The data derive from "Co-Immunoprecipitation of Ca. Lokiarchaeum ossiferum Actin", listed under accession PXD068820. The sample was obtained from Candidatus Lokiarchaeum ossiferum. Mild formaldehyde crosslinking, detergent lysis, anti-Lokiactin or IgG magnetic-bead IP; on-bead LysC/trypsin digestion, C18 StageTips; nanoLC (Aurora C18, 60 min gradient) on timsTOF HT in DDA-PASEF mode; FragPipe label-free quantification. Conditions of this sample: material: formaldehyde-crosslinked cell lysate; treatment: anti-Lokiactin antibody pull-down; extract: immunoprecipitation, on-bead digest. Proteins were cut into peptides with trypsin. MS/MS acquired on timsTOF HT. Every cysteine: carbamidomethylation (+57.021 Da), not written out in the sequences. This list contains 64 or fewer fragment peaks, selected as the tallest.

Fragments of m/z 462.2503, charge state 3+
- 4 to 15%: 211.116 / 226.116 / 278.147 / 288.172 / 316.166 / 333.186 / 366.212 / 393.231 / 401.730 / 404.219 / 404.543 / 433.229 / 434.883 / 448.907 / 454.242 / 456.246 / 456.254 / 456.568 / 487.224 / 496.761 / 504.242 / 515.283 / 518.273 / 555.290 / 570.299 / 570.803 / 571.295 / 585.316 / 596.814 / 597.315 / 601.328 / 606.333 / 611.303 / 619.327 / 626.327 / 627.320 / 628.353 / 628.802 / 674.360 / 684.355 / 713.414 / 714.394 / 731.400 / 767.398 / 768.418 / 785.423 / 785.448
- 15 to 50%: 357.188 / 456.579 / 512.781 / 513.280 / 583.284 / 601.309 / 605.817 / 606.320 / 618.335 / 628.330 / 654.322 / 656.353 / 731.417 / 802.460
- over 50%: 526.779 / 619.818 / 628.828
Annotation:
- 211.116: b2-NH3
- 316.166: y2-NH3
- 357.188: b3
- 366.212: y5^2+
- 401.730: y6^2+
- 454.242: b4
- 456.246: p-H2O^3+
- 456.579: p-NH3^3+
- 526.779: b9^2+
- 555.290: a5
- 570.299: y9-H2O^2+
- 583.284: b5
- 585.316: internal IREW
- 601.309: y4-NH3
- 611.303: b10-NH3^2+
- 618.335: y4
- 619.818: b10^2+
- 626.327: a6
- 654.322: b6
- 713.414: y5-H2O
- 714.394: y5-NH3
- 731.417: y5
- 767.398: b7
- 785.423: y6-NH3
- 802.460: y6
Peptide call: AREPEAIREWK
Certainty: firm, 99%
Lower-ranked matches: none
PTMs: none
Elemental formula: C61H97N19O18
Calculated mass: 1383.7259 Da
Backbone bonds with an ion: 7 of 10
Precursor neutral mass: 1383.729 Da
Order taken from the database: A1-E3, R8-E9